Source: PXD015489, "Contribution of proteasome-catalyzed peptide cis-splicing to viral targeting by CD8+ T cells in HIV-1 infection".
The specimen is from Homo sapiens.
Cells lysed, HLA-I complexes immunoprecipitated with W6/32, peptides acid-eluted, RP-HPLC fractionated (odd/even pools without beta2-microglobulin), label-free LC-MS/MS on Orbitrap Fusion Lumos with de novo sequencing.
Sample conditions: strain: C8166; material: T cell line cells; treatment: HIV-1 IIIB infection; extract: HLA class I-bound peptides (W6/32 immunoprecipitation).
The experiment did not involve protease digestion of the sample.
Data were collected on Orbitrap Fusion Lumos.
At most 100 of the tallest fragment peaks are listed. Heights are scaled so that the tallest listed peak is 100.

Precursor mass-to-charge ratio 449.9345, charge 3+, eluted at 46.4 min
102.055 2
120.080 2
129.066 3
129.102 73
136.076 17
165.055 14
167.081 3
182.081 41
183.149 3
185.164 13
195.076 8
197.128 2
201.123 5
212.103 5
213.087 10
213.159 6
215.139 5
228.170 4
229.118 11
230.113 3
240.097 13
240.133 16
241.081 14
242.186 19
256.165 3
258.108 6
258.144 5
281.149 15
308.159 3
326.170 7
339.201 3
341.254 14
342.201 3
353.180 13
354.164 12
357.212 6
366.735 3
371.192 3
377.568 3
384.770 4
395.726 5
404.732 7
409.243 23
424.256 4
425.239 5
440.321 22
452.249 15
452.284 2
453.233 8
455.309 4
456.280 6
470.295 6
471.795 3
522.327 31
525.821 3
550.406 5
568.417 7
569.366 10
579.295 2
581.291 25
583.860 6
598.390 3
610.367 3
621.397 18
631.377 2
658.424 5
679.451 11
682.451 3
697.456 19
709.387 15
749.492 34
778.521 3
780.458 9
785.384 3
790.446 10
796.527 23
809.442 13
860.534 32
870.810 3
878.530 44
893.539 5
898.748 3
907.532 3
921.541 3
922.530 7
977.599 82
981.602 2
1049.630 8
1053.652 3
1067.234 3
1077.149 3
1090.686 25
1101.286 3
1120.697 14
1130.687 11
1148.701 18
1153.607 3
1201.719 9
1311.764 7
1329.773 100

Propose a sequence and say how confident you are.
QEIVEKVIKVY
Confidence: 99%
Alternatives: none close

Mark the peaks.
182.08 y1, 281.15 y2, 409.24 y3, 522.33 y4, 621.40 y5, 749.49 y6, 878.53 y7, 977.60 y8, 1090.69 y9, 610.37 y10++, 258.11 b2, 371.19 b3, 583.86 b10++, 366.74 y6-NH3++, 1201.72 y10-H2O, 240.10 b2-H2O, 241.08 b2-NH3, 353.18 b3-H2O, 354.16 b3-NH3, 452.25 b4-H2O, 453.23 b4-NH3, 581.29 b5-H2O, 709.39 b6-H2O, 809.44 b7-NH3, 404.73 b7-H2O++, 921.54 b8-H2O, 922.53 b8-NH3, 1049.63 b9-H2O, 1148.70 b10-H2O, 230.11 a2, 185.16 int(IV-CO), 201.12 int(VE-CO), 213.16 int(IV), 228.17 int(KV), 229.12 int(VE), 240.13 int(EK-H2O), 242.19 int(IK), 258.14 int(EK), 339.20 int(VEK-H2O), 341.25 int(KVI), 342.20 int(EIV), 357.21 int(VEK), 440.32 int(VIKV), 456.28 int(VEKV), 470.30 int(IVEK), 102.06 immonium E, 136.08 immonium Y

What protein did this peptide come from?
NEDD4-binding protein 1 (N4BP1, O75113), residues 361 to 371.

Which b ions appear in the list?
b2, b3 and b10.

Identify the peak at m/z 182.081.
Assignment for m/z 182.081: y1, i.e. the last residue (Y), charge 1+.